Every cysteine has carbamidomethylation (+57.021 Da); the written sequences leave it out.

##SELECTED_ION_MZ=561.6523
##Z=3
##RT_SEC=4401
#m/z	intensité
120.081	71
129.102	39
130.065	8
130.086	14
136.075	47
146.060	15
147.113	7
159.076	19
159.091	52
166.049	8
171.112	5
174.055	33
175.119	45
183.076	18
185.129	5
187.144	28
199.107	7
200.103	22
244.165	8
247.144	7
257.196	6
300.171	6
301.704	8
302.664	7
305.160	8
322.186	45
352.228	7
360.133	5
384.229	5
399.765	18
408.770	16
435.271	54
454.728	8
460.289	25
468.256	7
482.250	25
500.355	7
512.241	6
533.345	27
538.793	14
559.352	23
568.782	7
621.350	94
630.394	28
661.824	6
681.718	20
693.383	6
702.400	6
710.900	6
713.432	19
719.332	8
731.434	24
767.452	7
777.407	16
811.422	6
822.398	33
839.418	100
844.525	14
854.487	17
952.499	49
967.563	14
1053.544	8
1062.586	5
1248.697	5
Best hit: KKIYPTIW[Dioxidation]WLFR (strong, 90%)
Mods: dioxidation on W8 | Calculated mass: 1681.9344 Da | Error: +0.4 ppm | Share of listed intensity explained: 62% | Backbone bonds with an ion: 9 of 11 | Measured neutral mass: 1681.935 Da | Residues the ladder does not order: I3-Y4
Peak labels:
ion	m/z
F immonium	120.081
b2++	129.102
Y immonium	136.075
W immonium	159.091
internal-PT-CO	171.112
y1	175.119
internal-PT	199.107
b2	257.196
internal-WL	300.171
y4-NH3++	302.664
y2-NH3	305.160
y2	322.186
y3	435.271
b4	533.345
y4	621.350
b5	630.394
b6-H2O	713.432
b6	731.434
y5-NH3	822.398
y5	839.418
b7	844.525
y6	952.499
y7	1053.544
b8	1062.586

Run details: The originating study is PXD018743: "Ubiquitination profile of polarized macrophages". The sample derives from Mus musculus. The sample: material: macrophages; treatment: lipopolysaccharide; extract: K-ε-GG ubiquitin remnant peptide enrichment. The digestion used trypsin. Note that the data were acquired on Q Exactive with HCD fragmentation.